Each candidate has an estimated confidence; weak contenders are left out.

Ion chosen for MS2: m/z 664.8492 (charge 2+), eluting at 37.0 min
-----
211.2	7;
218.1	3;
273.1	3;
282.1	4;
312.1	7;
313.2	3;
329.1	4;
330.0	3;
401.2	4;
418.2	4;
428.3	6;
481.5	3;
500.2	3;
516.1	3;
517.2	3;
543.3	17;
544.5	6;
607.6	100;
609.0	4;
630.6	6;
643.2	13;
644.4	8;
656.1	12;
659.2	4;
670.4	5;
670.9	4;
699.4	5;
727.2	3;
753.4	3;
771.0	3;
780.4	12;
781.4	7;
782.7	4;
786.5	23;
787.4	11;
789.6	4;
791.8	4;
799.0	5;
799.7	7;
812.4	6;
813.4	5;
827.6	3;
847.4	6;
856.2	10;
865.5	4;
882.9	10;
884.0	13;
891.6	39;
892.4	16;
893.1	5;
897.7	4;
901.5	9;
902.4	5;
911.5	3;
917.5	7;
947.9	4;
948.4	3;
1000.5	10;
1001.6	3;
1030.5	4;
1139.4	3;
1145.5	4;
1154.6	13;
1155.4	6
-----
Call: DGRVDGVIVGADR
ID confidence: 0.99
Other possibilities: none
Elemental formula: C54H93N19O20 | Calculated monoisotopic mass: 1327.6844 Da | Mass error: -0.4 ppm | Intensity explained: 48% | Cleavages seen: 8 of 12 | Observed mass: 1327.684 Da
Marked peaks:
  273.1 y2-NH3
  312.1 b3-NH3
  329.1 b3
  401.2 y4-NH3
  418.2 y4
  428.3 b4
  543.3 b5
  607.6 y12^2
  656.1 precursor-H2O^2
  699.4 b7
  786.5 y8
  787.4 y8 M+1
  812.4 b8
  901.5 y9
  902.4 y9 M+1
  911.5 b9
  1000.5 y10
  1001.6 y10 M+1
  1154.6 b12
  1155.4 b12 M+1

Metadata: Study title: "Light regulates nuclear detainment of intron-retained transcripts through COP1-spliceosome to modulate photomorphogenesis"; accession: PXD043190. This sample is of Arabidopsis thaliana origin. The sample: genotype: DCS5 overexpression (YFP tag); treatment: immunoprecipitation bait DCS5 (YFP tag). The sample was digested using trypsin. MS/MS on Orbitrap Fusion, fragmentation by HCD. Fragment tolerance: 0.5 m/z.